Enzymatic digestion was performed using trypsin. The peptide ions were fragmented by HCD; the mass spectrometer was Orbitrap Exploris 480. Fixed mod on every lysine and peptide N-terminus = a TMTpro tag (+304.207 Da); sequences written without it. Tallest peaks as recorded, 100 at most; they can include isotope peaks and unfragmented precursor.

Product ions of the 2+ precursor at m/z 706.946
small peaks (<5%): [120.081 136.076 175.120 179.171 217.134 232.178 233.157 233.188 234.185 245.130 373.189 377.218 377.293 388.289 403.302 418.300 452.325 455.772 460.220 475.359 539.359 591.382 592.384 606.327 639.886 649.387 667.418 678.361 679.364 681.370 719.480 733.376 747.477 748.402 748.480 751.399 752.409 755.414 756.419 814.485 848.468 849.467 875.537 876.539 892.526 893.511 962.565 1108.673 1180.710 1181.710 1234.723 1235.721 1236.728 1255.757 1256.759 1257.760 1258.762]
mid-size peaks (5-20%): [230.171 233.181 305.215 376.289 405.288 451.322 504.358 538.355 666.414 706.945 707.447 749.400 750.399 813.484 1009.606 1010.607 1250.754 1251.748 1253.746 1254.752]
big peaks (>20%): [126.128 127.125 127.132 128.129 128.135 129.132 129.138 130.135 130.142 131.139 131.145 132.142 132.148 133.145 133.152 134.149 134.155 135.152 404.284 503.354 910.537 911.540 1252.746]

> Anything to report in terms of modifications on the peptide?
No modification to report.

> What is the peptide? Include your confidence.
VVPFQSK
Confidence: 99%

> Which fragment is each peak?
imm. F 120.081
tag reporter 126.128
tag reporter 127.125
tag reporter 127.132
tag reporter 128.129
tag reporter 128.135
tag reporter 129.132
tag reporter 129.138
tag reporter 130.135
tag reporter 130.142
tag reporter 131.139
tag reporter 131.145
tag reporter 132.142
tag reporter 132.148
tag reporter 133.145
tag reporter 133.152
tag reporter 134.149
tag reporter 134.155
tag reporter 135.152
internal PF-CO 217.134
internal PF 245.130
whole tag 305.215
internal PFQ 373.189
a1 376.289
a1 13C 377.293
b1 404.284
b1 13C 405.288
y1 451.322
y1 13C 452.325
y5²⁺ 455.772
internal PFQS 460.220
a2 475.359
b2 503.354
b2 13C 504.358
y2 538.355
y2 13C 539.359
y3-NH3 649.387
y3 666.414
y3 13C 667.418
prec²⁺ 706.945
prec²⁺ 13C 707.447
a4 719.480
b4 747.477
b4 13C 748.480
y4 813.484
y4 13C 814.485
b5 875.537
b5 13C 876.539
y5-H2O 892.526
y5-NH3 893.511
y5 910.537
y5 13C 911.540
b6 962.565
y6 1009.606
y6 13C 1010.607

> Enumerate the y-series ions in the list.
y1, y2, y3, y4, y5 and y6.

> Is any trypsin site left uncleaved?
None were missed.

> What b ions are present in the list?
b1, b2, b4, b5 and b6.

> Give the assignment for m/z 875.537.
The peak at m/z 875.537 belongs to b5, i.e. the first 5 residues (VVPFQ), charge 1+.